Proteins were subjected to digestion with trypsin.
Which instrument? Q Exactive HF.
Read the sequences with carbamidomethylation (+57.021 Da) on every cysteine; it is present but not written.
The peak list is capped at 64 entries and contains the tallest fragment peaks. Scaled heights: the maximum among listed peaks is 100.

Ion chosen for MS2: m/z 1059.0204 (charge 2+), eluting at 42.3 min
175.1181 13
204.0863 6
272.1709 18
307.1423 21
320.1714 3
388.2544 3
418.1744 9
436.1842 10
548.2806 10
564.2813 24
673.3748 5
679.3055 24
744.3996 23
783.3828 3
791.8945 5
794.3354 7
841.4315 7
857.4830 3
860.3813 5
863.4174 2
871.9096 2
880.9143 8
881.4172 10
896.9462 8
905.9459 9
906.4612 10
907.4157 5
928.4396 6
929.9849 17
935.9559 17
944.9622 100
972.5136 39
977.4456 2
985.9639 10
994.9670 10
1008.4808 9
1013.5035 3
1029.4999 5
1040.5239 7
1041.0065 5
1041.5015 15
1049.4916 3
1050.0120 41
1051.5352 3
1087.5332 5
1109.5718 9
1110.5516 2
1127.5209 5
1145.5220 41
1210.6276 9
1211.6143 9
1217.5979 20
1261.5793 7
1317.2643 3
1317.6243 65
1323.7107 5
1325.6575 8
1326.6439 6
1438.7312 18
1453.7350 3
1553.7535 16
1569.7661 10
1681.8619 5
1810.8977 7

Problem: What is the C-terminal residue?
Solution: K = lysine.

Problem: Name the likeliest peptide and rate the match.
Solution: IDYRPVIDHTLDDKECK, very strong

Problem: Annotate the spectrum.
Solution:
944.9622,y(15)²⁺
1050.0120,parent-H2O²⁺
1145.5220,y(9)
972.5136,b(8)
679.3055,y(5)
564.2813,y(4)
744.3996,b(6)
307.1423,y(2)
1438.7312,b(12)
935.9559,y(15)-H2O²⁺
1553.7535,b(13)
436.1842,y(3)
548.2806,b(4)
1569.7661,y(13)
985.9639,b(16)²⁺
1210.6276,b(10)
1008.4808,y(8)
905.9459,b(15)²⁺
1109.5718,b(9)
418.1744,y(3)-H2O
896.9462,b(15)-H2O²⁺
794.3354,y(6)
841.4315,b(14)²⁺
1810.8977,b(15)
1681.8619,b(14)
1323.7107,b(11)
907.4157,y(7)
1127.5209,y(9)-H2O
320.1714,YR internal
857.4830,b(7)
863.4174,y(14)²⁺
977.4456,b(16)-NH3²⁺

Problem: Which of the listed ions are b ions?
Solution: b4, b6, b7, b8, b9, b10, b11, b12, b13, b14, b15 and b16.

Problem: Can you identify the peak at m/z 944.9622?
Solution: m/z 944.9622: y(15)²⁺, the last 15 residues (YRPVIDHTLDDKECK), charge 2+.

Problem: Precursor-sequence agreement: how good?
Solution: The theoretical value, m/z 1059.0202, yields a relative error of +0.2 ppm.